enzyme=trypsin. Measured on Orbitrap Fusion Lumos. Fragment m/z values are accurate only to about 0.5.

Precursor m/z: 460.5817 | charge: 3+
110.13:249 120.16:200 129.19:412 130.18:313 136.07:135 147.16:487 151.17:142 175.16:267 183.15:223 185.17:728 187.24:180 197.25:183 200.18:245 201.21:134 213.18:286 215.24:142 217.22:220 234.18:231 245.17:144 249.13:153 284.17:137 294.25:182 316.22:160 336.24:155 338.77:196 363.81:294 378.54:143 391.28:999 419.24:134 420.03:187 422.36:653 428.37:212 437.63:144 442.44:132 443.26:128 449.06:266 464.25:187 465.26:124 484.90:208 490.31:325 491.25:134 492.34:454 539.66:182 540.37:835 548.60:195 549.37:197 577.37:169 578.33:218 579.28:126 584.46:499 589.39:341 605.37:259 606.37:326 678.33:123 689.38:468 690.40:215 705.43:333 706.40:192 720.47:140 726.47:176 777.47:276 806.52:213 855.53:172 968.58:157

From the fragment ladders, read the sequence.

The precursor ion at m/z 460.5817 carries charge 3+, so its neutral mass is 1378.723 Da.

y-ion series, C-terminus onward, starting at 19.018 (water plus a proton):
y1 147.16: +128.14 = K/Q
y2 294.25: +147.09 = F
y3 391.28: +97.03 = P
y4 490.31: +99.03 = V
y5 589.39: +99.08 = V
y6 726.47: +137.08 = H
y7 855.53: +129.06 = E
y8 968.58: +113.05 = L/I
Interval from the last y ion to the full peptide (MH+): 411.15 = unidentified residues

b series (read from the N-terminus; start 1.007, a proton):
b2 213.18: +212.17 = a gap consistent with D + P, or L/I + V
b3 284.17: +70.99 = A

From b 284.17, y 968.58 and the neutral mass: 127.99 = K/Q

So far the sequence reads {212.17}A(K/Q)LEHVVPF(K/Q), with masses in place of the unread parts. Each L may be isoleucine.

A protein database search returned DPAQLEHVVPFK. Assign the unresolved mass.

212.17: DP, 212.080 by calculation
Calculated mass 1378.725 Da; observed 1378.723 Da.

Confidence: 99%
Assignments: 110.13 -> H immonium, 120.16 -> F immonium, 129.19 -> y1-H2O, 147.16 -> y1, 185.17 -> a2, 213.18 -> b2, 284.17 -> b3, 294.25 -> y2, 363.81 -> y6++, 391.28 -> y3, 422.36 -> y11+++, 428.37 -> y7++, 484.90 -> y8++, 490.31 -> y4, 491.25 -> y4 isotope, 584.46 -> y10++, 589.39 -> y5, 726.47 -> y6, 855.53 -> y7, 968.58 -> y8